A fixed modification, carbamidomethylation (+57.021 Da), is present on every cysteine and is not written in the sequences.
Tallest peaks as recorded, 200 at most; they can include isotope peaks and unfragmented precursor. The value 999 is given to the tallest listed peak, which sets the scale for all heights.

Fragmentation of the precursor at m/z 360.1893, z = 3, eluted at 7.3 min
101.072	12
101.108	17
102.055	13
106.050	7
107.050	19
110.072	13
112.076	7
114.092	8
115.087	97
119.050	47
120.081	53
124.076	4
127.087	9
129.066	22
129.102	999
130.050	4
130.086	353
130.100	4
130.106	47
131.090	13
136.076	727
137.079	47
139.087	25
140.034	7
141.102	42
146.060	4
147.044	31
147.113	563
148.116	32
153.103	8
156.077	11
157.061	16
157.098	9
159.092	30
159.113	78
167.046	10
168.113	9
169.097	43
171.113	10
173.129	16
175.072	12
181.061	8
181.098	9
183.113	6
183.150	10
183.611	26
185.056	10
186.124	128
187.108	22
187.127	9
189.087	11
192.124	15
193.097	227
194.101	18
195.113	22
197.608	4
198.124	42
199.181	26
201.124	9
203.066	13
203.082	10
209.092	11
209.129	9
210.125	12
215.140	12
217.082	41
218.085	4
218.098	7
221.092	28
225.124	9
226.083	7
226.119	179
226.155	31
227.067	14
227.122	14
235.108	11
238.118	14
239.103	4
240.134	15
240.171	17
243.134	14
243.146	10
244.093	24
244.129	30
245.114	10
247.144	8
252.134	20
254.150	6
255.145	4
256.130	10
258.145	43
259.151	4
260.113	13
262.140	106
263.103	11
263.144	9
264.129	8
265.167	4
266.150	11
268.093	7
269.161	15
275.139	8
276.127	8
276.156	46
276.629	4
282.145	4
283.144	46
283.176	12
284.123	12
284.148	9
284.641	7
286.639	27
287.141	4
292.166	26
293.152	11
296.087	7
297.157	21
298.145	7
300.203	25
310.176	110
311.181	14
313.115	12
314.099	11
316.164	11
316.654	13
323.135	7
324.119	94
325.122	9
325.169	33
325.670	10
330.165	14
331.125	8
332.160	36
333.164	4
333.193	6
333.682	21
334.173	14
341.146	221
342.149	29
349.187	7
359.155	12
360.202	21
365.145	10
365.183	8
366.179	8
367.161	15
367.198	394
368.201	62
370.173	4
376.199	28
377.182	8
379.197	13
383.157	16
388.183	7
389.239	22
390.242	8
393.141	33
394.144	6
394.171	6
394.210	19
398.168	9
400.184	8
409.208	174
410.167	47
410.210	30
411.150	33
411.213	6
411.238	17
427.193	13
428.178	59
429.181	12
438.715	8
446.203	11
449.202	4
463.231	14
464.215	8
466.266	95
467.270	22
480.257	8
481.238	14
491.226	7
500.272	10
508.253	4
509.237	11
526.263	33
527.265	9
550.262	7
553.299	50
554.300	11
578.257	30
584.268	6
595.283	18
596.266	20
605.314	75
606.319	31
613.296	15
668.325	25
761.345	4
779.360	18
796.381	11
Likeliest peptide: GKPQDSVGYK
Assignment confidence: near certain
Could also be: none
Chemical formula: C47H75N13O16
Error: +0.6 ppm
Matched intensity: 67%
Protein: Microsomal triglyceride transfer protein large subunit (Mttp, O08601)
Protein positions: 49-58
Organism: Mus musculus
Neutral mass: 1077.546 Da
Stretches of unproven order: G1-K2
Peak labels:
- 129.102: y(1)-H2O
- 136.076: imm(Y)
- 147.113: y(1)
- 367.198: y(3)
- 130.086: y(1)-NH3
- 193.097: int GY-CO
- 341.146: int PQD
- 226.119: int PQ
- 186.124: b(2)
- 310.176: y(2)
- 466.266: y(4)
- 159.113: int SV-CO
- 368.201: y(3) 13C
- 428.178: int PQDS
- 553.299: y(5)
- 137.079: imm(Y) 13C
- 169.097: b(2)-NH3
- 198.124: int PQ-CO
- 526.263: b(5)
- 148.116: y(1) 13C
- 226.155: int KP
- 244.129: int SVG
- 342.149: int PQD 13C
- 221.092: int GY
- 292.166: y(2)-H2O
- 668.325: y(6)
- 244.093: int QD
- 467.270: y(4) 13C
- 187.108: int SV
- 596.266: b(6)-NH3
- 394.210: b(4)-NH3
- 194.101: int GY-CO 13C
- 595.283: b(6)-H2O
- 779.360: y(7)-NH3
- 411.238: b(4)
- 101.108: imm(K)
- 613.296: b(6)
- 311.181: y(2) 13C
- 227.122: int PQ 13C
- 131.090: y(1)-NH3 13C
- 203.066: int DS
- 313.115: int QDS-H2O
- 101.072: imm(Q)
- 175.072: int DS-CO
- 429.181: int PQDS 13C
- 359.155: int DSVG
- 283.176: b(3)
- 293.152: y(2)-NH3
- 554.300: y(5) 13C
- 796.381: y(7)
- 509.237: b(5)-NH3
- 266.150: b(3)-NH3
- 185.056: int DS-H2O
- 157.098: int VG
- 527.265: b(5) 13C
- 187.127: b(2) 13C
- 225.124: y(4)-NH3^2
- 168.113: b(2)-H2O
- 331.125: int QDS
- 349.187: y(3)-H2O
- 298.145: b(6)-H2O^2
- 584.268: int PQDSVG
- 265.167: b(3)-H2O
- 197.608: b(4)-NH3^2
- 508.253: b(5)-H2O

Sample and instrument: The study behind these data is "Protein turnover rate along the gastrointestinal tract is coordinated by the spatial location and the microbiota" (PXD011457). Material from Mus musculus was analysed. The sample: fraction: SAX fraction pH 3. Enzyme: trypsin. Ions fragmented via HCD.